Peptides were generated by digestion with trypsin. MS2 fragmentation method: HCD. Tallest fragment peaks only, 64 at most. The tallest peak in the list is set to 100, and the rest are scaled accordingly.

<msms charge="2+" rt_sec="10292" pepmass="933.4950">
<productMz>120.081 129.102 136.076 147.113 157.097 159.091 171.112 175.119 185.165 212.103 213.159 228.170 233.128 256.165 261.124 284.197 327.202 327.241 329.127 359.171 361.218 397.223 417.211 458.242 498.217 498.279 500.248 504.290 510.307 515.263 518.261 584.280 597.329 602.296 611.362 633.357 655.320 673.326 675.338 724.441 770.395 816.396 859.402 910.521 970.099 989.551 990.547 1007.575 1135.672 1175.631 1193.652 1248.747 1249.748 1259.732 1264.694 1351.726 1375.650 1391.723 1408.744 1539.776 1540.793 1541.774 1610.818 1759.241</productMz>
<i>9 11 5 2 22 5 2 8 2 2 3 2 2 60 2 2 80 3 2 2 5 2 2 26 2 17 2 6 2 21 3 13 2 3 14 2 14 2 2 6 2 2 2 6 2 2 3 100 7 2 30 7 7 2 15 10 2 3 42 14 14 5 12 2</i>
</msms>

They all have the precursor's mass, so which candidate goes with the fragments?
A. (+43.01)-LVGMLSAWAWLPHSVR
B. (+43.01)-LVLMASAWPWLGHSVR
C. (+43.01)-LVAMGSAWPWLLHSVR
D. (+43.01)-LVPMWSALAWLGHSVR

Option C.

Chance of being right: 99%
Interpreted peaks:
| m/z | ion |
|---|---|
| 1007.575 | y8 |
| 327.202 | b3 |
| 256.165 | b2 |
| 1408.744 | y12 |
| 1193.652 | y9 |
| 458.242 | b4 |
| 157.097 | b1 |
| 515.263 | b5 |
| 498.279 | y4 |
| 1264.694 | y10 |
| 655.320 | b7-H2O |
| 611.362 | y5 |
| 1539.776 | y13 |
| 584.280 | b6-H2O |
| 1610.818 | y14 |
| 129.102 | a1 |
| 1351.726 | y11 |
| 175.119 | y1 |
| 910.521 | y7 |
| 724.441 | y6 |
| 504.290 | y8(2+) |
| 361.218 | y3 |
| 159.091 | immonium W |
| 602.296 | b6 |
| 990.547 | y8-NH3 |
| 1391.723 | y12-NH3 |
| 597.329 | y9(2+) |
| 228.170 | a2 |
| 1175.631 | y9-H2O |
| 770.395 | y13(2+) |
| 397.223 | int PWL |
| 171.112 | int VA |
| 510.307 | int PWLL |
| 359.171 | int VAMG |
| 673.326 | b7 |
| 859.402 | b8 |